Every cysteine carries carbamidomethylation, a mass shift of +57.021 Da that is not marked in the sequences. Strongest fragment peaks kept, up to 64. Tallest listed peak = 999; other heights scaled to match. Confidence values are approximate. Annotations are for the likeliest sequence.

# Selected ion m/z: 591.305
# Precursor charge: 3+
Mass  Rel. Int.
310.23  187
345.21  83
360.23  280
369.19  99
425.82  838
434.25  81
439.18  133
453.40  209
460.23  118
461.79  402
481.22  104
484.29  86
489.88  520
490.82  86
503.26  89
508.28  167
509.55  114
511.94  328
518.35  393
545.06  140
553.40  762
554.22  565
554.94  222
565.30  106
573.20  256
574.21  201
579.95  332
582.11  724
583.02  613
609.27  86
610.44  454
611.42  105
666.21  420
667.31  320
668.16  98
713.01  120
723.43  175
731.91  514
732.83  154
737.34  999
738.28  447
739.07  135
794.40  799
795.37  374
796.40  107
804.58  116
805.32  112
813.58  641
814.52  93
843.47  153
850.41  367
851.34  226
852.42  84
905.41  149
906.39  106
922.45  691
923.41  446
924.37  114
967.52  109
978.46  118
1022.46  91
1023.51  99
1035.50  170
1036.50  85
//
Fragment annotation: 310.23 [y2] | 439.18 [y3] | 553.40 [y4] | 666.21 [y5] | 794.40 [y6] | 922.45 [y7] | 461.79 [y7²⁺] | 1035.50 [y8] | 518.35 [y8²⁺] | 582.11 [y9²⁺] | 508.28 [b4] | 609.27 [b5] | 737.34 [b6] | 369.19 [b6²⁺] | 850.41 [b7] | 425.82 [b7²⁺] | 978.46 [b8] | 489.88 [b8²⁺] | 610.44 [b10²⁺] | 731.91 [b12²⁺] | 813.58 [b13²⁺] | 905.41 [y7-NH3] | 804.58 [b13-H2O²⁺] | 738.28 [b6 M+1] | 795.37 [y6 M+1] | 851.34 [b7 M+1] | 906.39 [y7-NH3 M+1] | 923.41 [y7 M+1] | 1036.50 [y8 M+1]
Proposed peptides:
  HQIETQIQQINEYK (prob. 0.99)
PTMs: none
Intensity explained: 65%
Bonds covered: 10 of 13
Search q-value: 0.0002
Protein's organism: Ceratopteris richardii

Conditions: The sample was prepared from Ceratopteris richardii. Peptides were produced with trypsin as the protease. Instrument | Orbitrap Fusion. Fragments were measured at unit resolution, so match them within 0.5 m/z.